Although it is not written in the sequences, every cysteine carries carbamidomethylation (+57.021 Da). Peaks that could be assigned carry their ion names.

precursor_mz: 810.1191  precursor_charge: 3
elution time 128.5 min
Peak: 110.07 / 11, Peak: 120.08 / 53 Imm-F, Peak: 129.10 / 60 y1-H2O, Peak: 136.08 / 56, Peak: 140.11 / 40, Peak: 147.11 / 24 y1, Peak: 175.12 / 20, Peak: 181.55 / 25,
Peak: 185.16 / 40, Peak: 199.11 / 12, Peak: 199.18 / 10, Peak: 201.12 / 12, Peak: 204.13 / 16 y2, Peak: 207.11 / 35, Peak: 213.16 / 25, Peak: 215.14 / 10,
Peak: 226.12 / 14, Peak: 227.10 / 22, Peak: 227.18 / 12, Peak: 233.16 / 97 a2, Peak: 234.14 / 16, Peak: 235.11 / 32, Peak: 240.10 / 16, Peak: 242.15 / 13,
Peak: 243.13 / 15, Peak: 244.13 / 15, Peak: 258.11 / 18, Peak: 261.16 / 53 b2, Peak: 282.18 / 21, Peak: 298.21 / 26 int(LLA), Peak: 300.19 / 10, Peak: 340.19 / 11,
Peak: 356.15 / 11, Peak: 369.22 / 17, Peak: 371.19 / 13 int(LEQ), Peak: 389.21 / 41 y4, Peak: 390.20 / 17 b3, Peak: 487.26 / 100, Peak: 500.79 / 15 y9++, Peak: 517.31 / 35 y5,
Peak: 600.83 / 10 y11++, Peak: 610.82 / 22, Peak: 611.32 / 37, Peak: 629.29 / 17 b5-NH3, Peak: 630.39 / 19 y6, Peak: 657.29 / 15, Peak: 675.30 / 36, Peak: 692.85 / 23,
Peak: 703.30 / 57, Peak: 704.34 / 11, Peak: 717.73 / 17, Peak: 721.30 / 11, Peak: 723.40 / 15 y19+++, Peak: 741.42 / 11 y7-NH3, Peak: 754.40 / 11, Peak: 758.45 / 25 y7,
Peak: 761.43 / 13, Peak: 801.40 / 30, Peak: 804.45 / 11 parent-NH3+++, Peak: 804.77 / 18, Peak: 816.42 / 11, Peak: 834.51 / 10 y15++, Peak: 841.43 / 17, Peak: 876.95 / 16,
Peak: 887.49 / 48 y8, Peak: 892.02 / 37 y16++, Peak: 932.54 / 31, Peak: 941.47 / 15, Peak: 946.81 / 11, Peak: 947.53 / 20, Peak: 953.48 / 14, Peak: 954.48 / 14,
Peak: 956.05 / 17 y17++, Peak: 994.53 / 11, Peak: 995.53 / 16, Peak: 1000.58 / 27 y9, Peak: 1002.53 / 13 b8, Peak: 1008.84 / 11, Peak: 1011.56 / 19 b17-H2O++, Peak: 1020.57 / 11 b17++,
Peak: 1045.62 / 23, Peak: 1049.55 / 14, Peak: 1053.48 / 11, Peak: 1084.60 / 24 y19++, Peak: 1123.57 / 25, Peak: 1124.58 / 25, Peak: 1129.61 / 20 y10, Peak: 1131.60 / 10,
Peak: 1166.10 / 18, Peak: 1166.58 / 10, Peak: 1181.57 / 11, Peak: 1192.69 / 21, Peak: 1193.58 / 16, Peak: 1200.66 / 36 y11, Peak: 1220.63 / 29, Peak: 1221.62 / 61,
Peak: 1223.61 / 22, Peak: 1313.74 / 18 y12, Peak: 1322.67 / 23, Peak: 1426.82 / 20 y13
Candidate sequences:
#1 FLEQQN[Deamidated]KILLAELEQLKGQGK (prob. 0.98)
PTMs: deamidation on N6
Chemical formula: C109H182N28O34
Monoisotopic mass: 2427.3373 Da
Precursor error: -0.8 ppm
Explained intensity: 37%
From protein: Vimentin (VIM, P08670)
Location: 123-143
Protein's organism: Homo sapiens
Neutral mass: 2427.335 Da

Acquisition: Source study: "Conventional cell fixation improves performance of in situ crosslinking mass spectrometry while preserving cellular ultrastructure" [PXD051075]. Species in the dataset: Escherichia coli and Homo sapiens. Recorded for this sample: strain: A549; material: cells; treatment: 4% formaldehyde fixation; dose: 1 mM labeling reagent; time: 30 min labeling; medium: Ham's F-12K with 10% FBS. Digestion was done with trypsin. Instrument: Orbitrap Eclipse; fragmentation: HCD.